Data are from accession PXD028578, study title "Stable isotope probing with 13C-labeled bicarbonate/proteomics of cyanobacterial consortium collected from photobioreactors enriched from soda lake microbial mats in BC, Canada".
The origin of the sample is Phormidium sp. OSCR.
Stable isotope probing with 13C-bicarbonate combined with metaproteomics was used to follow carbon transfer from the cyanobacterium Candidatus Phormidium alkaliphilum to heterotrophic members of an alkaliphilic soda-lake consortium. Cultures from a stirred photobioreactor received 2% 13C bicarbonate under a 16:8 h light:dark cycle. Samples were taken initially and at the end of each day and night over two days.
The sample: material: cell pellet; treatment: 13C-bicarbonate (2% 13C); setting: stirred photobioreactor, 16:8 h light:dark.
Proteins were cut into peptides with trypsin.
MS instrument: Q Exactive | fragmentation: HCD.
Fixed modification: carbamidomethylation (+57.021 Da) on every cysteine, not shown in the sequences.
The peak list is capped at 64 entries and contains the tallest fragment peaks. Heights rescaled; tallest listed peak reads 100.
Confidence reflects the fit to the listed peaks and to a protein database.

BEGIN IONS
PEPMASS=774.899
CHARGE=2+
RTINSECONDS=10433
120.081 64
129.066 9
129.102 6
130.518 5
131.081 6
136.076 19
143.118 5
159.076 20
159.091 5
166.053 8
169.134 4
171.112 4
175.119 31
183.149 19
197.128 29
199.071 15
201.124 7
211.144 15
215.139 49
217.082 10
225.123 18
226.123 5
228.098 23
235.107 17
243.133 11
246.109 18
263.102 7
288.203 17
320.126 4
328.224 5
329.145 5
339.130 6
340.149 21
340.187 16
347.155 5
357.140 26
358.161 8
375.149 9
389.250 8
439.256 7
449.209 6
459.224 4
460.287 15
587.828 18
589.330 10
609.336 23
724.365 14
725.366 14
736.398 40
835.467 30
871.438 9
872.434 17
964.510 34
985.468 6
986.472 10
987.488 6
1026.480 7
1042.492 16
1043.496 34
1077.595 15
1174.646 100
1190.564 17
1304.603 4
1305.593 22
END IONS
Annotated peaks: 175.119 (y1); 288.203 (y2); 460.287 (y4); 589.330 (y5); 736.398 (y6); 835.467 (y7); 964.510 (y8); 1077.595 (y9); 1174.646 (y10); 587.828 (y10++); 159.076 (b2); 246.109 (b3); 375.149 (b4); 1190.564 (b11); 228.098 (b3-H2O); 357.140 (b4-H2O); 131.081 (a2); 347.155 (a4); 183.149 (internal PL-CO); 199.071 (internal SE-H2O); 211.144 (internal PL); 215.139 (internal LE-CO); 217.082 (internal SE); 225.123 (internal LE-H2O); 243.133 (internal LE); 340.187 (internal EPL); 439.256 (internal PLEV); 120.081 (Imm-F)
Best candidate: TGSEPLEVFETAIR
Match confidence: 99%
Mods: none; Bond coverage: 12 of 13; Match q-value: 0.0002; Observed mass: 1547.783 Da; Stretches of unproven order: T1-G2